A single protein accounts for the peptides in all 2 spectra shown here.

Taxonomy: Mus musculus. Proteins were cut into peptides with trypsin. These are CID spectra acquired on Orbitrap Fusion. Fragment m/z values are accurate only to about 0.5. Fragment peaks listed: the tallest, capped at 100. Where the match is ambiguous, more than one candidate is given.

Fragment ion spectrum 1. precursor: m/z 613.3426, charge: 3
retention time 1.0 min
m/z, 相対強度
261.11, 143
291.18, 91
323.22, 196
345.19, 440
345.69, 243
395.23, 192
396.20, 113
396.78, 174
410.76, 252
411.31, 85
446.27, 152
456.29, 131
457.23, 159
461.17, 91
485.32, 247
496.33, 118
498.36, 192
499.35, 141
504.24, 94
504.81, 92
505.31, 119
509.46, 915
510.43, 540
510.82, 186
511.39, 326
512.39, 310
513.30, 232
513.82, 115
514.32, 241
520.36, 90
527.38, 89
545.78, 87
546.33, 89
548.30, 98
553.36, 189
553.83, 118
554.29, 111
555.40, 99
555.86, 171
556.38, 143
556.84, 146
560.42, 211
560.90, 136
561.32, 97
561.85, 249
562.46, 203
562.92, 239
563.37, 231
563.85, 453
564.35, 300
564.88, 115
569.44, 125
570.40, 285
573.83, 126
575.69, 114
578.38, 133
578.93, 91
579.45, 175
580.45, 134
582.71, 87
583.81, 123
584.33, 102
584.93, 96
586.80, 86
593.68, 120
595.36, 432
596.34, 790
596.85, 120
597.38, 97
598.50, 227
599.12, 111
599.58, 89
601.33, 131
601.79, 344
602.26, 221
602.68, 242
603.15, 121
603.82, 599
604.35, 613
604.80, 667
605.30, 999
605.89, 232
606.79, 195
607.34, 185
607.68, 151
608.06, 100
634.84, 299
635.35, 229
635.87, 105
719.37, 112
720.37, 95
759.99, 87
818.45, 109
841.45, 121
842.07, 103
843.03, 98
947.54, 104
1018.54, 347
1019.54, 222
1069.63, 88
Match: HK[iTRAQ8plex]HIAEVSQEVTR (0.95)
Peak annotations:
504.24 y4
510.82 b6^2+
560.42 b7^2+
570.40 b2
604.35 b8^2+
634.84 y11^2+
719.37 y6
818.45 y7
947.54 y8
1018.54 y9
1019.54 y9 isotope

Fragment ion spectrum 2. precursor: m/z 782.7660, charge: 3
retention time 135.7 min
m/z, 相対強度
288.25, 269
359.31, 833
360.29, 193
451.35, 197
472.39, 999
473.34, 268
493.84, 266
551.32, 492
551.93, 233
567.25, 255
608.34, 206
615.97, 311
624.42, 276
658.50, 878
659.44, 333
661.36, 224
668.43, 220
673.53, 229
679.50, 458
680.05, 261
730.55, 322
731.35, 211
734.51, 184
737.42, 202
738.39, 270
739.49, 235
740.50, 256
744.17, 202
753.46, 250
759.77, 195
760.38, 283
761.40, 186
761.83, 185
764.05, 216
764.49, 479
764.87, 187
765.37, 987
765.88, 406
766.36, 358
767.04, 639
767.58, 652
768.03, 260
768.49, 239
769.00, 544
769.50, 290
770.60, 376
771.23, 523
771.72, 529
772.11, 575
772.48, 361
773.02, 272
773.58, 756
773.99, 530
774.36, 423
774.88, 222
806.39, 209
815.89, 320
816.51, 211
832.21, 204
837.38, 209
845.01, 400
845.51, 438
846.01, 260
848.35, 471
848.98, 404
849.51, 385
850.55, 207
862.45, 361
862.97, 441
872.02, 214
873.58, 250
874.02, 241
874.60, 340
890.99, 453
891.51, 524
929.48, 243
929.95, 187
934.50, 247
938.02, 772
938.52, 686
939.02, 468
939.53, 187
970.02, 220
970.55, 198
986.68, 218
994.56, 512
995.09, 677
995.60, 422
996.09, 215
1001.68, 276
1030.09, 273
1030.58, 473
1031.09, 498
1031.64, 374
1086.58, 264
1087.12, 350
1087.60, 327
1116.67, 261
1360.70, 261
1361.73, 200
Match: VK[iTRAQ8plex]EVLLDEDDDLWIALR (0.99)
Peak annotations:
288.25 y2
359.31 y3
360.29 y3 isotope
472.39 y4
473.34 y4 isotope
493.84 b6^2+
615.97 b8^2+
658.50 y5
659.44 y5 isotope
661.36 b3
673.53 b9^2+
737.42 y12^2+
845.01 b12^2+
873.58 b5
938.02 b13^2+
986.68 b6
994.56 b14^2+
1001.68 y8
1030.09 b15^2+
1086.58 b16^2+
1116.67 y9
1360.70 y11
1361.73 y11 isotope

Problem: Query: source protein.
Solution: Syntaxin-binding protein 1 (Stxbp1, O08599).

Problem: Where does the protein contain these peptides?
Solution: VKEVLLDEDDDLWIALR (276-292), HKHIAEVSQEVTR (293-305).

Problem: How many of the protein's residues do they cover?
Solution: 30 of 594 amino acid residues (5%).